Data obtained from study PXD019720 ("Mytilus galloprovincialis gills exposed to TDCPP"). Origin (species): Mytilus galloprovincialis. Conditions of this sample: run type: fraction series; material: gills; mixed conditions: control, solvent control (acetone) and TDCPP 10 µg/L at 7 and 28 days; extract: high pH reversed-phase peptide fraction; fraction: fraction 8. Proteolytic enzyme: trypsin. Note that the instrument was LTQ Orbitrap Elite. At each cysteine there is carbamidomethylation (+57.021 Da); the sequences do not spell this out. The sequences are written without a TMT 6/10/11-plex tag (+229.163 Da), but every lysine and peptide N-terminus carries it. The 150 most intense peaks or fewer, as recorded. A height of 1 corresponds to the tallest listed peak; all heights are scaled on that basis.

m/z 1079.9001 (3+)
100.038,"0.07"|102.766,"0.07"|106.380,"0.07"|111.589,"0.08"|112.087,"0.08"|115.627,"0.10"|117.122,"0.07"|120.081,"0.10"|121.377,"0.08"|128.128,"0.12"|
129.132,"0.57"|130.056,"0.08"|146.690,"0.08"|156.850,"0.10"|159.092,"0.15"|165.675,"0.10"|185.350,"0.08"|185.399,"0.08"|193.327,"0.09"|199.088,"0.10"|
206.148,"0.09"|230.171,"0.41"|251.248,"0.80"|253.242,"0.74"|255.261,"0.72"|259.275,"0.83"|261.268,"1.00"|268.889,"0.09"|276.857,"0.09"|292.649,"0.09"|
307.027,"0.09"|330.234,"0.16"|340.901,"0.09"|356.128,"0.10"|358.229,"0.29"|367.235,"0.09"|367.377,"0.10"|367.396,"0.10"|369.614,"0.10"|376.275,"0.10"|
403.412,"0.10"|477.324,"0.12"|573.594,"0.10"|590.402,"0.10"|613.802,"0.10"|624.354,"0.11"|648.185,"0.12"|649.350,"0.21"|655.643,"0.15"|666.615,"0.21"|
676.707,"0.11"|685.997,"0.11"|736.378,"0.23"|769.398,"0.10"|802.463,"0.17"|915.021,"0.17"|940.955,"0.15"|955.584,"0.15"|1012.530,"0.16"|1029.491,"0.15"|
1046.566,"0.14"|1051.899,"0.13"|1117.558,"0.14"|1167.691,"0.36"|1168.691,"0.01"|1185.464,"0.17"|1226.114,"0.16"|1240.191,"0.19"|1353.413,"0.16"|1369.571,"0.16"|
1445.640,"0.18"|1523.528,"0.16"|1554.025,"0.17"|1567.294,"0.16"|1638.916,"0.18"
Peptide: QYQSYLTDGCWSPVRPSVFFITK, highly likely
Modifications: only the fixed ones; Molecular formula: C145[13C]8H227N33[15N]2O40S; Precursor error: +1.6 ppm; Share of listed intensity explained: 25%; Backbone bonds with an ion: 9 of 22; Species: Mytilus galloprovincialis; Order not fixed by the main ion series: Y2-Q3, Y5-L6, T7-C10, W11-R15, P16-F20
Fragment annotation: imm. R-NH3 = 112.087, imm. F = 120.081, tag reporter = 128.128, tag reporter = 129.132, imm. W = 159.092, tag ion = 230.171, a(1) = 330.234, b(1) = 358.229, y(1) = 376.275, y(2) = 477.324, y(3) = 590.402, b(3) = 649.350, b(4) = 736.378, b(6) = 1012.530, y(8) = 1167.691, y(8)+i = 1168.691, b(10) = 1445.640